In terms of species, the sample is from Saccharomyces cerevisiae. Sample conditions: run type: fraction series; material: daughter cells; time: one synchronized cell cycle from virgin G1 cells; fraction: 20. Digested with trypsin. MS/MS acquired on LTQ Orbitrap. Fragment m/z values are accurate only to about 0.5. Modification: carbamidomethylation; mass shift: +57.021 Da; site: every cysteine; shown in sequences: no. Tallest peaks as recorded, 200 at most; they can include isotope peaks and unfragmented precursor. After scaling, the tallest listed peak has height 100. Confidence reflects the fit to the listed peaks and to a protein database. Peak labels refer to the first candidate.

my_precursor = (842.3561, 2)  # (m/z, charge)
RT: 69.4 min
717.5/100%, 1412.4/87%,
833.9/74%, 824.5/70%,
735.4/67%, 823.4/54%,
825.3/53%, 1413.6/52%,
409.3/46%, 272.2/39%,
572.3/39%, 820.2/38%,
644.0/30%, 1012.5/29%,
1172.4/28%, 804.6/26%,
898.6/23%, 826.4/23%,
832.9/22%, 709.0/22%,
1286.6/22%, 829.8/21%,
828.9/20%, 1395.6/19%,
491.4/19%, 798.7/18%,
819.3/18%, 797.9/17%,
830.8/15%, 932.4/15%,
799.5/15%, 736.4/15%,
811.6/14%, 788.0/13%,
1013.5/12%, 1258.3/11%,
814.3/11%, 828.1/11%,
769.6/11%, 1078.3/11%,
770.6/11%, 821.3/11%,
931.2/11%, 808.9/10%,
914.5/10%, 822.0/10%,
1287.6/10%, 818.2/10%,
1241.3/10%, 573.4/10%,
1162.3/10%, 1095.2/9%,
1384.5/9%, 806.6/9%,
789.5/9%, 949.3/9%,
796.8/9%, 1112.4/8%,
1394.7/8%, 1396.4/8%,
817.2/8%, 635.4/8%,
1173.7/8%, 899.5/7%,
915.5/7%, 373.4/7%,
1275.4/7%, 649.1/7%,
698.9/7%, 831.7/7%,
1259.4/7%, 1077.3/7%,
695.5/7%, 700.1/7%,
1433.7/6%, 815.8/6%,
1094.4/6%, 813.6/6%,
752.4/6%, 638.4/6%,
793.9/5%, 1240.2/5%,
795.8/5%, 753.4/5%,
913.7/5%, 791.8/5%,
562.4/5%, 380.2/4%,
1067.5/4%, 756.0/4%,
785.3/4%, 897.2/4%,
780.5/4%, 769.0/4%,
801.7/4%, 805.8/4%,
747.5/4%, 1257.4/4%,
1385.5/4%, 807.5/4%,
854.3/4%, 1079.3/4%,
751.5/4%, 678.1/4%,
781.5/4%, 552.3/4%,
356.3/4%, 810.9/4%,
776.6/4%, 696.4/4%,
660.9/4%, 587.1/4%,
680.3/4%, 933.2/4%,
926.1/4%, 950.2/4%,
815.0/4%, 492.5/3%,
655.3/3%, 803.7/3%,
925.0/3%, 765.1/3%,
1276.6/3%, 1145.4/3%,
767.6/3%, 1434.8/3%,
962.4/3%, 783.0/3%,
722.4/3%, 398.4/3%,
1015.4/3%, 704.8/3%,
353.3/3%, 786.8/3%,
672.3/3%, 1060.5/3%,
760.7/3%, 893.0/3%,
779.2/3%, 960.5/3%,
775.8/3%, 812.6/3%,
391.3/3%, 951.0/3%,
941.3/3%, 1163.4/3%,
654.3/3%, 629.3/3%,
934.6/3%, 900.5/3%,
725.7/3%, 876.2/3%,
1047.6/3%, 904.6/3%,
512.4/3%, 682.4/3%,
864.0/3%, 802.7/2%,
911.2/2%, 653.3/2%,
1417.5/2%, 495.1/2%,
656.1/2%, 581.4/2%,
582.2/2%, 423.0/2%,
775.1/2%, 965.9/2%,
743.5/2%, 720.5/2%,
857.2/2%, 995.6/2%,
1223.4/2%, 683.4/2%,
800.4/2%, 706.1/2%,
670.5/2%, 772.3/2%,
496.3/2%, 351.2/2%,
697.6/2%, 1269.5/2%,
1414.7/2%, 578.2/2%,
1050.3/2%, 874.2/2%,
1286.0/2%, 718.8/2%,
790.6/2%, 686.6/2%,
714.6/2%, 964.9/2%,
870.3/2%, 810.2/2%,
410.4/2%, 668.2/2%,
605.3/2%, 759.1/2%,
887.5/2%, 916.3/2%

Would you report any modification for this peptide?
Nope.

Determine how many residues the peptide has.
Number of residues: 12.

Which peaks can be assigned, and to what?
y2: 272.2
b3-H2O: 380.2
y3: 409.3
y3 13C: 410.4
y4: 572.3
y4 13C: 573.4
y9(2+): 644.0
b5-H2O: 654.3
b5-NH3: 655.3
b5: 672.3
y10(2+): 717.5
y5: 735.4
y5 13C: 736.4
y6: 898.6
y6 13C: 899.5
b7-NH3: 932.4
b7-NH3 13C: 933.2
b7: 949.3
b7 13C: 950.2
y7: 1012.5
y7 13C: 1013.5
b8: 1112.4
y8: 1172.4
y9-NH3: 1269.5
b9: 1275.4
b9 13C: 1276.6
y9: 1286.6
y9 13C: 1287.6
b10-NH3: 1395.6
b10-NH3 13C: 1396.4
y10: 1433.7
y10 13C: 1434.8

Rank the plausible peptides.
SYFNCNYYYHPR
Conf.: 0.99

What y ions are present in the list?
y2, y3, y4, y5, y6, y7, y8, y9 and y10.

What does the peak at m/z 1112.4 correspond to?
The m/z 1112.4 peak is b8, meaning the first 8 residues (SYFNCNYY), charge 1+.

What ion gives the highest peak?
m/z: 717.5 | Ion: y10(2+) | Description: the last 10 residues (FNCNYYYHPR), charge 2+